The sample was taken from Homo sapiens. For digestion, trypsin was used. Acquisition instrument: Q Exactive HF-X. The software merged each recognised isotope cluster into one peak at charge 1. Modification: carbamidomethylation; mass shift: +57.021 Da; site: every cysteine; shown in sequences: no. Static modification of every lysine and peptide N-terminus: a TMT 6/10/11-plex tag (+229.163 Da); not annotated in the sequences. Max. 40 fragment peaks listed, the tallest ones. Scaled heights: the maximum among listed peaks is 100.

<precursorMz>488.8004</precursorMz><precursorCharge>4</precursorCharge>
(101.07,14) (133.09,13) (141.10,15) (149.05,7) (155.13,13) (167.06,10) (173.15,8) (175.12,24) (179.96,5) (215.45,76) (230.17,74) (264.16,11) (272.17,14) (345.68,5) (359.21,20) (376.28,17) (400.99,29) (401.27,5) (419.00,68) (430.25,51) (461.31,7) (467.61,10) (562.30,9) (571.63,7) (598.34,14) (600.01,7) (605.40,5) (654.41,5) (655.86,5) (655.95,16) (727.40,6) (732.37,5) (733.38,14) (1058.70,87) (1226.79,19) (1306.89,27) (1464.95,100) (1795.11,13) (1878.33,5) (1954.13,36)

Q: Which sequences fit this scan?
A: EAPAQPAPEKVK, probability 99%

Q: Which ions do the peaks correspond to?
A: imm. Q (101.07), whole tag (230.17), b1+ (359.21), y1+ (376.28), b2+ (430.25), internal PAQPAP (562.30), b4+ (598.34), y5+ (1058.70), y7+ (1226.79)

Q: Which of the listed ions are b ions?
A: b1, b2 and b4.

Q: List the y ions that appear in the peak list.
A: y1, y5 and y7.

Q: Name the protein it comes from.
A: Splicing factor 3A subunit 2 (SF3A2, Q15428), residues 92 to 103.

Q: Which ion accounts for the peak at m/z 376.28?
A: The m/z 376.28 peak is y1+, meaning the last residue (K), charge 1+.